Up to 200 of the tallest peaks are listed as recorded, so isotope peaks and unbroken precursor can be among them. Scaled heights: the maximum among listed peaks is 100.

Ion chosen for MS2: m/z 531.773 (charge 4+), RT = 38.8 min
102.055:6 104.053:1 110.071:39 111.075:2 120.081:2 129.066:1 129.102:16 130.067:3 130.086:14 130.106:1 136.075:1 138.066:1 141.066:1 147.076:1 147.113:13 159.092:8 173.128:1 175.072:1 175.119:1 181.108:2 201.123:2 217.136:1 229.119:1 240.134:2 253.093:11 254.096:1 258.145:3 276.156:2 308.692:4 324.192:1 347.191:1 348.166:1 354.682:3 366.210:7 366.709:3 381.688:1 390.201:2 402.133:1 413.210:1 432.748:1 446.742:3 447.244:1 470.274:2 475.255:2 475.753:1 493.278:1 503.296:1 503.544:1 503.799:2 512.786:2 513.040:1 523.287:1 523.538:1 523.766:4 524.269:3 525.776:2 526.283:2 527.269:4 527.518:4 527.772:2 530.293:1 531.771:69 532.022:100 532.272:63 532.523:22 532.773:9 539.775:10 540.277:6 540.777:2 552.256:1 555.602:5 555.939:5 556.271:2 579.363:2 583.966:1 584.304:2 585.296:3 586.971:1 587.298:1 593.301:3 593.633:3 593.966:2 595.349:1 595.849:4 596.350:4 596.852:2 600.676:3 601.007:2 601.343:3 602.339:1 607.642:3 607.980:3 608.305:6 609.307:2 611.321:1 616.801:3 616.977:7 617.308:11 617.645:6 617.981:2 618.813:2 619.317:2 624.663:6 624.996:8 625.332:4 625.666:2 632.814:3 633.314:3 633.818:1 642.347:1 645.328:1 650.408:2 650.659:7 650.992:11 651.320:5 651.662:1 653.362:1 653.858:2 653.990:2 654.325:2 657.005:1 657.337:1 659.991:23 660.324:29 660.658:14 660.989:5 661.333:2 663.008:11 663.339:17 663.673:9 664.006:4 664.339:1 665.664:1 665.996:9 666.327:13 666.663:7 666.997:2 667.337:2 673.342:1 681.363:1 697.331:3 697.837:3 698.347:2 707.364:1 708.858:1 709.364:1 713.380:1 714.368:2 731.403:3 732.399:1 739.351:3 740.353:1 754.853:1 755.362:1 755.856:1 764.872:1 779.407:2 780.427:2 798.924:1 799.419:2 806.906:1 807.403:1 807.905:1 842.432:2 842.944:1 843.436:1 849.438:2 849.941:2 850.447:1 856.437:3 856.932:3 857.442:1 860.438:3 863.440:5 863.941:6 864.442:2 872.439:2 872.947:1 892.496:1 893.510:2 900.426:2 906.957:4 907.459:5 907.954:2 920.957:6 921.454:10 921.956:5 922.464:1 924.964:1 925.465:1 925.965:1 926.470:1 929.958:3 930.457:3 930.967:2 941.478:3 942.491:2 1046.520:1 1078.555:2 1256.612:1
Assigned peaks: imm. E 102.055, imm. H 110.071, imm. H iso1 111.075, y1-H2O 129.102, y2-NH3^2 130.067, y1-NH3 130.086, y1-H2O iso1 130.106, y1 147.113, imm. W 159.092, internal DL-CO 201.123, internal DL 229.119, b2 253.093, b2 iso1 254.096, y2-H2O 258.145, y2 276.156, y5^2 308.692, y3 347.191, b3-H2O 348.166, b5^2 354.682, y6^2 366.210, y6^2 iso1 366.709, b6-NH3^2 381.688, b6^2 390.201, b7^2 446.742, b7^2 iso1 447.244, internal RLAE 470.274, b8^2 475.255, b8^2 iso1 475.753, y8^2 523.766, y8^2 iso1 524.269, prec-H2O^4 527.269, prec-NH3^4 527.518, prec-NH3^4 iso1 527.772, prec^4 531.771, prec^4 iso1 532.022, prec^4 iso2 532.272, prec^4 iso3 532.523, b9^2 539.775, b9^2 iso1 540.277, b9^2 iso2 540.777, b4 552.256, b13^3 555.602, b13^3 iso1 555.939, b13^3 iso2 556.271, y14^3 586.971, b14^3 593.301, b14^3 iso1 593.633, b14^3 iso2 593.966, y10^2 616.801, b15^3 616.977, b15^3 iso1 617.308, b15^3 iso2 617.645, b15^3 iso3 617.981, y15^3 624.663, y15^3 iso1 624.996, y15^3 iso2 625.332, y15^3 iso3 625.666, b10^2 632.814, b10^2 iso1 633.314, b10^2 iso2 633.818, b16^3 659.991, b16^3 iso1 660.324, b16^3 iso2 660.658, b16^3 iso3 660.989, y16^3 663.008, y16^3 iso1 663.339, y16^3 iso2 663.673, y16^3 iso3 664.006, y11^2 673.342, b11^2 697.331, b11^2 iso1 697.837, y12^2 708.858, y12^2 iso1 709.364, y6-NH3 714.368, y6 731.403, b12^2 754.853, y7-H2O 842.432, y7-H2O iso1 843.436, y7 860.438, b15^2 924.964, b15^2 iso1 925.465, b15^2 iso2 925.965, b15^2 iso3 926.470, y8 1046.520, b9 1078.555
Proposed sequence: HDLWRAIGEWEDRLAEK
Est. probability: 99%
Mods: none | Calculated mass: 2123.0548 Da | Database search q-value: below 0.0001 | Neutral mass: 2123.063 Da | Residues whose order the peaks leave open: none

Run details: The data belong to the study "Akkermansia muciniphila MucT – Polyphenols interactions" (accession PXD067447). The sample under study is from Akkermansia muciniphila ATCC BAA-835. Conditions of this sample: strain: MucT (ATCC BAA-835); material: cells; medium: basal medium; treatment: vehicle control; time: 12 h. The peptides come from proteins digested with trypsin. Instrument used: Orbitrap Exploris 480. Fragmentation used: HCD.